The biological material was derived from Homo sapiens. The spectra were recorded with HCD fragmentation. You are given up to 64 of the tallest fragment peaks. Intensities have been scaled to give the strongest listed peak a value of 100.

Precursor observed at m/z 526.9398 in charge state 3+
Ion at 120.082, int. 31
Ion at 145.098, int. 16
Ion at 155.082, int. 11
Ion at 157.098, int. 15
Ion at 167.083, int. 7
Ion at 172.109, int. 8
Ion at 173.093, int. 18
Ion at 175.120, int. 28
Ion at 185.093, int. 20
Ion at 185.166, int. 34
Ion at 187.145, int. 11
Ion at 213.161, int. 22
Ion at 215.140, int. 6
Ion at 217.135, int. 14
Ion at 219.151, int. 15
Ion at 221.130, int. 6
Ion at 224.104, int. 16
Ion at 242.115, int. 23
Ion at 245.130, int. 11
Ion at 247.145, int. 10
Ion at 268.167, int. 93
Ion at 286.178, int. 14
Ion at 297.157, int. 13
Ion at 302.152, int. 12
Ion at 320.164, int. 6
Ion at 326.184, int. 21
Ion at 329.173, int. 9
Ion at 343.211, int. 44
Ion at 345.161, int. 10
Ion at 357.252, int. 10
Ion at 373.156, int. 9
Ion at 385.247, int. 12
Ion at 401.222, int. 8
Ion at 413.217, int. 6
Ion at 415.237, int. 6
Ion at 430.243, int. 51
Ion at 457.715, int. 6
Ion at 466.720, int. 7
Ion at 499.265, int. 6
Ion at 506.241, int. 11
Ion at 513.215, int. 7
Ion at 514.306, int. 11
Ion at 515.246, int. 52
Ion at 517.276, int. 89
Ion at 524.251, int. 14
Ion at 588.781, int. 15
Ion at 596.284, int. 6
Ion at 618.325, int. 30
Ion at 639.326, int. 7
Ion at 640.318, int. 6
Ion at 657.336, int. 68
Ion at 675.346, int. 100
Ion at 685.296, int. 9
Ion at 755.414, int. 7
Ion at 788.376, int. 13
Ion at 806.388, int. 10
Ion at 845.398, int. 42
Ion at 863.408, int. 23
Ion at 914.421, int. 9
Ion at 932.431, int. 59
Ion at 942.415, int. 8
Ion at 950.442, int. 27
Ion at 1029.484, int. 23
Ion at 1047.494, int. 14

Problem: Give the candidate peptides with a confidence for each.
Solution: ATIVFPSGMGTSSPAR (0.99)

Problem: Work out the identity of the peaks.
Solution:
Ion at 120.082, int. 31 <immonium F>
Ion at 145.098, int. 16 <a2>
Ion at 155.082, int. 11 <b2-H2O>
Ion at 157.098, int. 15 <int. PS-CO>
Ion at 167.083, int. 7 <int. PS-H2O>
Ion at 172.109, int. 8 <y3^2>
Ion at 173.093, int. 18 <b2>
Ion at 175.120, int. 28 <y1>
Ion at 185.093, int. 20 <int. PS>
Ion at 185.166, int. 34 <int. IV-CO>
Ion at 187.145, int. 11 <int. TI-CO>
Ion at 213.161, int. 22 <int. IV>
Ion at 215.140, int. 6 <int. TI>
Ion at 217.135, int. 14 <int. FP-CO>
Ion at 219.151, int. 15 <int. VF-CO>
Ion at 221.130, int. 6 <unassigned>
Ion at 224.104, int. 16 <int. PSG-H2O>
Ion at 242.115, int. 23 <int. PSG>
Ion at 245.130, int. 11 <int. FP>
Ion at 247.145, int. 10 <int. VF>
Ion at 268.167, int. 93 <b3-H2O>
Ion at 286.178, int. 14 <b3>
Ion at 297.157, int. 13 <unassigned>
Ion at 302.152, int. 12 <unassigned>
Ion at 320.164, int. 6 <unassigned>
Ion at 326.184, int. 21 <y3-NH3>
Ion at 329.173, int. 9 <y7-H2O^2>
Ion at 343.211, int. 44 <y3>
Ion at 345.161, int. 10 <unassigned>
Ion at 357.252, int. 10 <a4>
Ion at 373.156, int. 9 <int. PSGM>
Ion at 385.247, int. 12 <b4>
Ion at 401.222, int. 8 <unassigned>
Ion at 413.217, int. 6 <y4-NH3>
Ion at 415.237, int. 6 <unassigned>
Ion at 430.243, int. 51 <y4>
Ion at 457.715, int. 6 <unassigned>
Ion at 466.720, int. 7 <y10-H2O^2>
Ion at 499.265, int. 6 <y5-H2O>
Ion at 506.241, int. 11 <unassigned>
Ion at 513.215, int. 7 <unassigned>
Ion at 514.306, int. 11 <b5-H2O>
Ion at 515.246, int. 52 <y11-H2O^2>
Ion at 517.276, int. 89 <y5>
Ion at 524.251, int. 14 <y11^2>
Ion at 588.781, int. 15 <y12-H2O^2>
Ion at 596.284, int. 6 <unassigned>
Ion at 618.325, int. 30 <y6>
Ion at 639.326, int. 7 <unassigned>
Ion at 640.318, int. 6 <unassigned>
Ion at 657.336, int. 68 <y7-H2O>
Ion at 675.346, int. 100 <y7>
Ion at 685.296, int. 9 <unassigned>
Ion at 755.414, int. 7 <b8-H2O>
Ion at 788.376, int. 13 <y8-H2O>
Ion at 806.388, int. 10 <y8>
Ion at 845.398, int. 42 <y9-H2O>
Ion at 863.408, int. 23 <y9>
Ion at 914.421, int. 9 <unassigned>
Ion at 932.431, int. 59 <y10-H2O>
Ion at 942.415, int. 8 <unassigned>
Ion at 950.442, int. 27 <y10>
Ion at 1029.484, int. 23 <y11-H2O>
Ion at 1047.494, int. 14 <y11>

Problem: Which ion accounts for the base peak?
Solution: m/z 675.346: y7, the last 7 residues (GTSSPAR), charge 1+.

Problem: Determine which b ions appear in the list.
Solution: b2, b3 and b4.